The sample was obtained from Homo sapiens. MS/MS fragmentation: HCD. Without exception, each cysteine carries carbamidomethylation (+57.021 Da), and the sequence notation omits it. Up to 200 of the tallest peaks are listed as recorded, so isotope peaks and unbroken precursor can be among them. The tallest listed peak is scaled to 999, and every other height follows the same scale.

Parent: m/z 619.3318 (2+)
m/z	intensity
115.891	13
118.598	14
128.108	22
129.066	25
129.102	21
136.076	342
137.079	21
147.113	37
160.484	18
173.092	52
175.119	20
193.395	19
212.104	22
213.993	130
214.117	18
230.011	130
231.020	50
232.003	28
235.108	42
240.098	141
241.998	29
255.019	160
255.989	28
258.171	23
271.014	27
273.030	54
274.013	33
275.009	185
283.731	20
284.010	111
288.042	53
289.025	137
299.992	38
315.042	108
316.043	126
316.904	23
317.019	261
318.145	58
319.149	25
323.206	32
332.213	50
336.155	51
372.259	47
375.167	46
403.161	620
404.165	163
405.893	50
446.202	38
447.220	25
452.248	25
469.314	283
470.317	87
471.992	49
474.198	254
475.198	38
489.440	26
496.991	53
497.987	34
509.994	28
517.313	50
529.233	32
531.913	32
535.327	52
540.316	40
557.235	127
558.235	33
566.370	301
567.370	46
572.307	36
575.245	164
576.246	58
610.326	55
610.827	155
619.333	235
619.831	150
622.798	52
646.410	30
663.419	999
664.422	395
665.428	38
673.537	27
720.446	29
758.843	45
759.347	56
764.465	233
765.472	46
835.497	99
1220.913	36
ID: [-17.0265]-QQYATPPPPKK
ID confidence: 0.99
Modifications: cyclisation to pyroglutamate on the N-terminus; Formula: C58H88N14O16; Source protein: RING1 and YY1-binding protein (RYBP, Q8N488); Location: 68-78; Protein's organism: Homo sapiens; Neutral mass: 1236.649 Da; Residues whose order the peaks leave open: Q1-Q2, P9-K10
Assignments:
663.419 → y6
403.161 → b3
664.422 → y6 iso1
136.076 → imm. Y
566.370 → y5
469.314 → y4
474.198 → b4
619.333 → prec++
764.465 → y7
575.245 → b5
404.165 → b3 iso1
619.831 → prec++ iso1
240.098 → b2
557.235 → b5-H2O
835.497 → y8
470.317 → y4 iso1
318.145 → internal-YAT-H2O
576.246 → b5 iso1
610.326 → prec-H2O++
173.092 → internal-AT
336.155 → internal-YAT
517.313 → internal-PPPPK
332.213 → y6++
372.259 → y3
567.370 → y5 iso1
375.167 → a3
765.472 → y7 iso1
235.108 → internal-YA
446.202 → a4
475.198 → b4 iso1
665.428 → y6 iso2
147.113 → y1
558.235 → b5-H2O iso1
323.206 → internal-PPK
319.149 → internal-YAT-H2O iso1
212.104 → a2
129.102 → y1-H2O
137.079 → imm. Y iso1